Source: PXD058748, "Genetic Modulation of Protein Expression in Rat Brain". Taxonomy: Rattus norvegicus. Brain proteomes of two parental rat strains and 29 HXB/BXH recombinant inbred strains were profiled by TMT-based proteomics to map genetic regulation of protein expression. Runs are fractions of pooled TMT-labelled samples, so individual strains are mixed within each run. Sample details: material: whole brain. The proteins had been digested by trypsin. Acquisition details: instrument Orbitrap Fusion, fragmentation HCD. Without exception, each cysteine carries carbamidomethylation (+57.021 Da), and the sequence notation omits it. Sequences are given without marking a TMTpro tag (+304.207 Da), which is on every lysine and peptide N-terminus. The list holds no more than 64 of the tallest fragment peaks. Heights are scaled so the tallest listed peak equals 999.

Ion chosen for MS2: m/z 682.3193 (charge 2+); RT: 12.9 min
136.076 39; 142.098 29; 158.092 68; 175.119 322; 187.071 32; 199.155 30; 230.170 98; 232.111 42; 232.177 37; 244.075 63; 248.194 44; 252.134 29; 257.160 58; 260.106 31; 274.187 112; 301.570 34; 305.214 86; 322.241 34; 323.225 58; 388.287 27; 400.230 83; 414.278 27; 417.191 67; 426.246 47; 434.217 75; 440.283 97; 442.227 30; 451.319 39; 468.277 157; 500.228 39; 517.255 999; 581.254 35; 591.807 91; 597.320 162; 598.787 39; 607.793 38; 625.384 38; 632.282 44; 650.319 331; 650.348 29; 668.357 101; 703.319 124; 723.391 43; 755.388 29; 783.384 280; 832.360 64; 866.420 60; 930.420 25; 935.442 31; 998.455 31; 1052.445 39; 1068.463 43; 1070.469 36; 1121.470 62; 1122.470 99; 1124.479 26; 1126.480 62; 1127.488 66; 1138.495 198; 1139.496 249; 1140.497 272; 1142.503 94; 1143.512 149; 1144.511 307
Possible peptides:
- YEADM[Oxidation]CVR | 0.99
Modifications: oxidation on M5
Molecular formula: C50[13C]7H91N13[15N]2O19S2
Calculated monoisotopic mass: 1362.6233 Da
Precursor error: +0.6 ppm
Explained intensity: 54%
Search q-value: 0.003
Protein match: 1-acylglycerol-3-phosphate O-acyltransferase 3 (Predicted), isoform CRA_b (Agpat3, A6JK33)
Location: 249-256
Measured neutral mass: 1362.624 Da
Ion assignments: 136.08 imm. Y | 158.09 y1-NH3 | 175.12 y1 | 257.16 y2-NH3 | 274.19 y2 | 305.21 cleaved tag | 417.19 y3-NH3 | 434.22 y3 | 440.28 a1 | 468.28 b1 | 517.26 y4-CH4SO | 581.25 y4 | 597.32 b2 | 632.28 y5-CH4SO | 650.32 precursor-CH4SO++ | 650.35 b3-H2O | 668.36 b3 | 703.32 y6-CH4SO | 755.39 a4 | 783.38 b4 | 832.36 y7-CH4SO | 866.42 b5-CH4SO | 930.42 b5